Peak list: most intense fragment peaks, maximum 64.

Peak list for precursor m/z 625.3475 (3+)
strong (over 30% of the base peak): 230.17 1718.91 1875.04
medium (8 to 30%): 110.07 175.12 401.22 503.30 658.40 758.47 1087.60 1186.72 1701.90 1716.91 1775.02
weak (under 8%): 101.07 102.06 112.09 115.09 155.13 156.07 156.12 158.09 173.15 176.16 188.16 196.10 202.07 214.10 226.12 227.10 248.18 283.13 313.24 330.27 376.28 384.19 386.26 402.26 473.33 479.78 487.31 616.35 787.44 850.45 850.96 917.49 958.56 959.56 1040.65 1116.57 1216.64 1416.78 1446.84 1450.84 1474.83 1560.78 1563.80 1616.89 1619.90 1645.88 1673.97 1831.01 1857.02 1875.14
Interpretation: (tmt)-TVK(succ)EEAEK(tmt)PER [very likely, 90%]
Calculated mass: 1873.0199 Da | Share of listed intensity explained: 29% | Bond coverage: 6 of 10 | Source protein: Glucosidase 2 subunit beta (PRKCSH, P14314) | Position in protein: 178-188 | Order not fixed by the main ion series: T1-K3, A6-E7, P9-E10
Assigned peaks:
- y1, 175.12
- y3, 401.22
- y4, 758.47
- y6, 958.56
- y6++, 479.78
- y7, 1087.60
- y8, 1216.64
- b3, 658.40
- b4, 787.44
- b7, 1116.57
- y1-NH3, 158.09
- y3-NH3, 384.19
- imm. E, 102.06
- imm. R-NH3, 112.09
- intact tag, 230.17

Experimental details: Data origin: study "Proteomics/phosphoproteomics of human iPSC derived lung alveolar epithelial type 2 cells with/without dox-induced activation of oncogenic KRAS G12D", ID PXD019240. Biological source: Homo sapiens. Experimental condition: strain: iPSC line with NKX2-1 GFP and SFTPC tdTomato reporters; material: iPSC-derived alveolar epithelial type 2 cells; genotype: doxycycline-inducible KRAS G12D in AAVS1; extract: whole proteome; tmt mix: doxycycline vs vehicle. Proteins were proteolysed with trypsin. Data acquired on Q Exactive HF-X. Processing: isotope clusters collapsed and converted to charge 1; other peaks left as measured.